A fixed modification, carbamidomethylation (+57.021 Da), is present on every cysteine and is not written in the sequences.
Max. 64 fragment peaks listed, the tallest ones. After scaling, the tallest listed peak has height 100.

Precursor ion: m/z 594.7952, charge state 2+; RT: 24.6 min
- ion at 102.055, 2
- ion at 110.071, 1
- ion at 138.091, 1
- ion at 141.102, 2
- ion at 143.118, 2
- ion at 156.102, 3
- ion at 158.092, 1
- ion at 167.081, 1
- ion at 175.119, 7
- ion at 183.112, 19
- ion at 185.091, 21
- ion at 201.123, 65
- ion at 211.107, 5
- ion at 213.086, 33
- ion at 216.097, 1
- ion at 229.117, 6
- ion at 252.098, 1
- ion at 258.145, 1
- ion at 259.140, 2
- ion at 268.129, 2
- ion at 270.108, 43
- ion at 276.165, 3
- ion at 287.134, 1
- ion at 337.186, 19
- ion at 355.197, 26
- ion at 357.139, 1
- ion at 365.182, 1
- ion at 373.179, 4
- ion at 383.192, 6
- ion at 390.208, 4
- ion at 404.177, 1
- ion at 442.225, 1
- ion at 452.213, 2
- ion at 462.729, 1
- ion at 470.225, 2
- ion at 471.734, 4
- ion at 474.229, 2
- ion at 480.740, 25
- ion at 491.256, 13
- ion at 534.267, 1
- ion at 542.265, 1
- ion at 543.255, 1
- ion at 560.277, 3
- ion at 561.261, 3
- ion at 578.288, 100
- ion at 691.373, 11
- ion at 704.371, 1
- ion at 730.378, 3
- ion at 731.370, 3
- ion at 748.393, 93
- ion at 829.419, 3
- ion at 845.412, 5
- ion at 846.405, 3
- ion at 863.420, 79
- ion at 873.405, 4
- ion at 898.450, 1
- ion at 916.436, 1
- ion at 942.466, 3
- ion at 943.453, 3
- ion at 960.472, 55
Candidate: EVPDGISTNTR (99%)
Matched intensity: 89%
Bond coverage: 9 of 10
Observed mass: 1187.576 Da
Residues the ladder does not order: E1-V2
Labelled peaks:
m/z 102.055: a1
m/z 158.092: y1-NH3
m/z 175.119: y1
m/z 185.091: internal PD-CO
m/z 201.123: a2
m/z 211.107: b2-H2O
m/z 213.086: internal PD
m/z 216.097: internal TN
m/z 229.117: b2
m/z 258.145: internal GIS
m/z 259.140: y2-NH3
m/z 270.108: internal PDG
m/z 276.165: y2
m/z 337.186: y6-H2O++
m/z 373.179: y3-NH3
m/z 383.192: internal PDGI
m/z 390.208: y3
m/z 404.177: internal STNT
m/z 470.225: internal PDGIS
m/z 471.734: y9-H2O++
m/z 474.229: y4-NH3
m/z 480.740: y9++
m/z 491.256: y4
m/z 560.277: y5-H2O
m/z 561.261: y5-NH3
m/z 578.288: y5
m/z 691.373: y6
m/z 730.378: y7-H2O
m/z 731.370: y7-NH3
m/z 748.393: y7
m/z 845.412: y8-H2O
m/z 863.420: y8
m/z 942.466: y9-H2O
m/z 943.453: y9-NH3
m/z 960.472: y9

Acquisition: Recorded for this sample: run type: standard. Fragmentation | HCD. No biological sample was used; the peptides were synthesised.